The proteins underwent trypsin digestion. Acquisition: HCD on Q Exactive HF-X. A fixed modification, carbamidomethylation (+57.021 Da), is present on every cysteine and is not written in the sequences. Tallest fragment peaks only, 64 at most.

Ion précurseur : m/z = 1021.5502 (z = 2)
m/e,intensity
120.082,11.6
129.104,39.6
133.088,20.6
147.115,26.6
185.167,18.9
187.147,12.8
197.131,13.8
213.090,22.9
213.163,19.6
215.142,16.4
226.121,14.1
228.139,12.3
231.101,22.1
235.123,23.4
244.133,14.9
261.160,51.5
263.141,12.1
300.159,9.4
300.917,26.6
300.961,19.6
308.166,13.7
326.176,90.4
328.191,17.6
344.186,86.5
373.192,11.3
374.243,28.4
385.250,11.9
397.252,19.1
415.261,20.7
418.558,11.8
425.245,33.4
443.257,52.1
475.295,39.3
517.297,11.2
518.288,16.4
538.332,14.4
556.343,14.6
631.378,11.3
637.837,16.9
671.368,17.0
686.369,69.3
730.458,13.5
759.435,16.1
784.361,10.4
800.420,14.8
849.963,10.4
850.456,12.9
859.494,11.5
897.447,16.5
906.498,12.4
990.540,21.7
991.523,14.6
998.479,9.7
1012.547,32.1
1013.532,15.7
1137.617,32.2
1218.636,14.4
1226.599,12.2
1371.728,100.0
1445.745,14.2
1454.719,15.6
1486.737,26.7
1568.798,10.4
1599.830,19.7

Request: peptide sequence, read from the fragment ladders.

With a charge of 2+, the precursor at m/z 1021.5502 amounts to 2041.086 Da as a neutral molecule.

y fragments, read from the C-terminus, starting with one water and one proton (19.018):
y1 147.115: +128.097 = K
y2 261.160: +114.045 = N
y3 374.243: +113.083 = L/I
y4 475.295: +101.052 = T
y 730.458: +255.163 = a gap (could be R + V, in either order)
y 859.494: +129.036 = E
y 990.540: +131.046 = M
y 1137.617: +147.077 = F
y 1371.728: +234.111 = a gap (could be A + Y, or F + S, or H + P, in either order)
y 1486.737: +115.009 = D
y 1599.830: +113.093 = L/I
From the last y ion to the intact peptide (MH+): 442.26 = a gap that this step does not resolve

The b ladder begins at 1.007 (a proton) and is read from the N-terminus:
b2 231.101: +230.094 = a gap (could be E + T, or M + V, in either order)
b3 344.186: +113.085 = L/I
b4 443.257: +99.071 = V
b5 556.343: +113.086 = L/I
b6 671.368: +115.025 = D
b 1454.719: +783.351 = a gap that this step does not resolve

Given the precursor mass, the b ion at 1454.719 and the y ion at 730.458 break bonds that are 142.08 apart: tentatively A + A
Given the precursor mass, the b ion at 1454.719 and the y ion at 475.295 break bonds that are 113.09 apart: L/I

Putting the steps together: {230.094}LVLD{234.111}FME{142.08}LTLNK. This is not a full sequence. L = Leu or Ile.

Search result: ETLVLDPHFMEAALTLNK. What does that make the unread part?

ET accounts for the 230.094 gap (calc. 230.090).
PH accounts for the 234.111 gap (calc. 234.112).
AA accounts for the 142.08 gap (calc. 142.074).
Its calculated mass is 2041.055 Da, and the precursor gives 2041.086.

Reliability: 99%
Fragment ions: {"Imm-F": 120.082, "y1-H2O": 129.104, "y1": 147.115, "LV-CO internal": 185.167, "TL-CO internal": 187.147, "TL-H2O internal": 197.131, "b2-H2O": 213.090, "LV internal": 213.163, "TL internal": 215.142, "LN internal": 228.139, "b2": 231.101, "PH internal": 235.123, "y2-NH3": 244.133, "y2": 261.160, "b3-H2O": 326.176, "VLD internal": 328.191, "b3": 344.186, "y3": 374.243, "a4": 415.261, "b4-H2O": 425.245, "b4": 443.257, "y4": 475.295, "b5-H2O": 538.332, "b5": 556.343, "y11 2+": 637.837, "b6": 671.368, "y12 2+": 686.369, "y7": 730.458, "y14 2+": 800.420, "y15 2+": 849.963, "y8": 859.494, "y16 2+": 906.498, "y9": 990.540, "prec-H2O 2+": 1012.547, "y10": 1137.617, "y12": 1371.728, "b13": 1454.719, "y13": 1486.737, "y14": 1599.830}